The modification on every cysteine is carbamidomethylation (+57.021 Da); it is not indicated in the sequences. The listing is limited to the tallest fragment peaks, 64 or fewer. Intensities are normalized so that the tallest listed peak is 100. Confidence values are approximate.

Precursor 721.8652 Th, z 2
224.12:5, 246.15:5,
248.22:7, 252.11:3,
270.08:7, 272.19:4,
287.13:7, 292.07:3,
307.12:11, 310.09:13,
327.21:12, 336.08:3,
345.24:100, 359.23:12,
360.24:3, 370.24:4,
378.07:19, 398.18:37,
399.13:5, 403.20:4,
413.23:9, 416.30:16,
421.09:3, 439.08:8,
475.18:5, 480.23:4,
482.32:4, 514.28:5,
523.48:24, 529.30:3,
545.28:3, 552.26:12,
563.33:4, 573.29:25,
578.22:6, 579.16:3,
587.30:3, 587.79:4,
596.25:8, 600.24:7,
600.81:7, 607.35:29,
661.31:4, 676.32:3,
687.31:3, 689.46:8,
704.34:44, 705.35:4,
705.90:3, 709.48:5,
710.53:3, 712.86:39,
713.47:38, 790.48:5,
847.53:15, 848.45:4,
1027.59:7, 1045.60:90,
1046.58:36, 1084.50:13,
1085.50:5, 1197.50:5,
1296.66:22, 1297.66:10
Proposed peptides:
- (-17.03)-QSAQPTGTCAVLVK (high, 99%)
Precursor error: -5.3 ppm
Share of listed intensity explained: 46%
Bonds covered: 9 of 13
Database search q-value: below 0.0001
Source protein: Adenosine kinase (AB1Y20_022807, A0AB34JEE0)
Neutral mass: 1441.716 Da
Stretches of unproven order: Q1-A3, P5-T6, A10-V11
Interpreted peaks:
y2: 246.15
y3: 359.23
y5: 529.30
y6: 689.46
y7: 790.48
y8: 847.53
y10: 1045.60
y10++: 523.48
y11++: 587.30
b3: 270.08
b4: 398.18
b6: 596.25
b11: 1084.50
b12: 1197.50
b13: 1296.66
y10-H2O: 1027.59
b3-H2O: 252.11
b6-H2O: 578.22
a4: 370.24
precursor-H2O++: 712.86
y3 M+1: 360.24
b4 M+1: 399.13
b6-H2O M+1: 579.16
y8 M+1: 848.45
y10 M+1: 1046.58
b11 M+1: 1085.50
b13 M+1: 1297.66

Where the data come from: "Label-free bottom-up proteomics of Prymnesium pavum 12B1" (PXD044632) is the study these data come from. Source species: Prymnesium parvum. Conditions of this sample: strain: 12B1; material: lyophilized cell pellet; extract: tryptic peptides (urea/SDS lysate). Digestion was done with trypsin. MS/MS on Orbitrap Fusion, fragmentation by CID. Fragment masses are of low resolution, good to about 0.5 m/z.